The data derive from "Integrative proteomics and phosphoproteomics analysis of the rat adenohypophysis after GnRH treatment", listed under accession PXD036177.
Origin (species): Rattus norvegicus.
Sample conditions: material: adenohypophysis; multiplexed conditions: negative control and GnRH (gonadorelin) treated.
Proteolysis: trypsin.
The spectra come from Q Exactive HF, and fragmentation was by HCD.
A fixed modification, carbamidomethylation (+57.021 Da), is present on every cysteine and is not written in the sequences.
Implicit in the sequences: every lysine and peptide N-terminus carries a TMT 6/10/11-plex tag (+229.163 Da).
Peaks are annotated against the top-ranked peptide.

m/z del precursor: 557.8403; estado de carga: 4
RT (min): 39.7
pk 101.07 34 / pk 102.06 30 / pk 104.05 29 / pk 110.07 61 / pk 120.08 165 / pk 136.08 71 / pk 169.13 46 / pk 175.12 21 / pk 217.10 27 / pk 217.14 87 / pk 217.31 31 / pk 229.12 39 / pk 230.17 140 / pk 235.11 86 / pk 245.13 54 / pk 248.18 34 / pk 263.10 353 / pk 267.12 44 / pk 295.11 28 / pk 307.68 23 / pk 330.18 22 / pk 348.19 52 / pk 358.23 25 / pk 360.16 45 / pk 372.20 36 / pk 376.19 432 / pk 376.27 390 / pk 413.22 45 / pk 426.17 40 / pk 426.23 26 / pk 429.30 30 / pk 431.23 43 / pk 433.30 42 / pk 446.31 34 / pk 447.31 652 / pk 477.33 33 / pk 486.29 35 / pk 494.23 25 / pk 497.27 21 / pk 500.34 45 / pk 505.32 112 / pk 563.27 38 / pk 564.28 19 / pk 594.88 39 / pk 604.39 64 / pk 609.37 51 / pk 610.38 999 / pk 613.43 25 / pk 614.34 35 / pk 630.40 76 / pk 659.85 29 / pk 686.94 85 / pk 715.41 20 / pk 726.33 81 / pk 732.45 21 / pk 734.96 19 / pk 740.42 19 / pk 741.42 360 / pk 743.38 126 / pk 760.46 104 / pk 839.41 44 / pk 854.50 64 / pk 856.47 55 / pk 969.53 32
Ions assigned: 376.27 y1 +K, 477.33 y2 +T, 760.46 y4 +PW, 594.88 y6^2 +AK, 630.40 y7^2 +A, 686.94 y8^2 +L, 358.23 b1 +Q, 486.29 b2 +Q, 614.34 b3 +Q, 743.38 b4 +E, 856.47 b5 +I, 734.96 b9^2, 101.07 Imm-Q, 102.06 Imm-E, 230.17 tag ion
Putative peptide: QQQEILAAKPWTK [0.99]
Chemical formula: C94[13C]12H173N22[15N]3O26
Precursor error: +1.1 ppm
Explained intensity: 20%
Bond coverage: 10 of 12
Organism: Rattus norvegicus
Neutral mass: 2227.332 Da
Stretches of unproven order: A8-K9, P10-W11